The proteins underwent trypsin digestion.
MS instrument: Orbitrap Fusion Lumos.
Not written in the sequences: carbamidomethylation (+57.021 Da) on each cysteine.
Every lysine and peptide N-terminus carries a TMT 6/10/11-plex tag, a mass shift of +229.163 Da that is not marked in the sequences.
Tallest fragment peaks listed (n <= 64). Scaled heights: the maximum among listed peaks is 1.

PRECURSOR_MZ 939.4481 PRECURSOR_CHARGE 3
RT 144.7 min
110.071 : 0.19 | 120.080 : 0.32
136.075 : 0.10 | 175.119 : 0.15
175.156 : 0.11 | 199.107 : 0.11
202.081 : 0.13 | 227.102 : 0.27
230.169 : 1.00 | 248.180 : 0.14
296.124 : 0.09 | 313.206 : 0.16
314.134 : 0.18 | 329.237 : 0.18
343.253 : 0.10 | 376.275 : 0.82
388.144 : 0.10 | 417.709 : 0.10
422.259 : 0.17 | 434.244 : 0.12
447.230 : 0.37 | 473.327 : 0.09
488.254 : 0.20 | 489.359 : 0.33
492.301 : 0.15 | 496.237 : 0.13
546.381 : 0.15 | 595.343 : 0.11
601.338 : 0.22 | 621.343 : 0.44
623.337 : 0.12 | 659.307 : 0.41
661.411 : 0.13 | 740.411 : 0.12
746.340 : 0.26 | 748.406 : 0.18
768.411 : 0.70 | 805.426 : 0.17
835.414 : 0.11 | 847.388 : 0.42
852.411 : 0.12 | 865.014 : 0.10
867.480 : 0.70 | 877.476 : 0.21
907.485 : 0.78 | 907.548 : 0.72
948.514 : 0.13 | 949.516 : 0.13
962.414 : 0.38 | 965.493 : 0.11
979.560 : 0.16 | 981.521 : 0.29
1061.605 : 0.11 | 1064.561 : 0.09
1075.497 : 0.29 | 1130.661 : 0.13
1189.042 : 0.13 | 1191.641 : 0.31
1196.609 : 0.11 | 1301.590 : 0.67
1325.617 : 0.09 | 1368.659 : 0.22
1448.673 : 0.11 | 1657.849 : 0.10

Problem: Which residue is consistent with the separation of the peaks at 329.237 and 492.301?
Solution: The gap is 163.064, which matches tyrosine (Y), residue mass 163.063.

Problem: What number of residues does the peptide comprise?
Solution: Its length is 24 residues.

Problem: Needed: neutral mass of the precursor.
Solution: 2815.322 Da, from (m/z − 1.00728) × 3.

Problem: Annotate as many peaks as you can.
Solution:
* 120.080 = immonium F
* 136.075 = immonium Y
* 175.119 = y1
* 199.107 = int. PE-CO
* 202.081 = int. NS
* 227.102 = int. PE
* 230.169 = whole tag
* 329.237 = b1
* 388.144 = int. DANS
* 447.230 = y4
* 492.301 = b2
* 621.343 = b3
* 659.307 = y6
* 740.411 = a4
* 746.340 = y7
* 768.411 = b4
* 847.388 = y8
* 867.480 = b5
* 962.414 = y9
* 981.521 = b6
* 1075.497 = y10
* 1196.609 = b9
* 1301.590 = y12
* 1368.659 = b11
* 1448.673 = y13

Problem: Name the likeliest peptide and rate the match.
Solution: VYEFVNSGAGDFPELDTSPDANSR (99%)

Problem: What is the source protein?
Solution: IRF tryptophan pentad repeat domain-containing protein (IRF3, A0ABI7ZN67), residues 106 to 129.

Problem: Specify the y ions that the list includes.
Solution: y1, y4, y6, y7, y8, y9, y10, y12 and y13.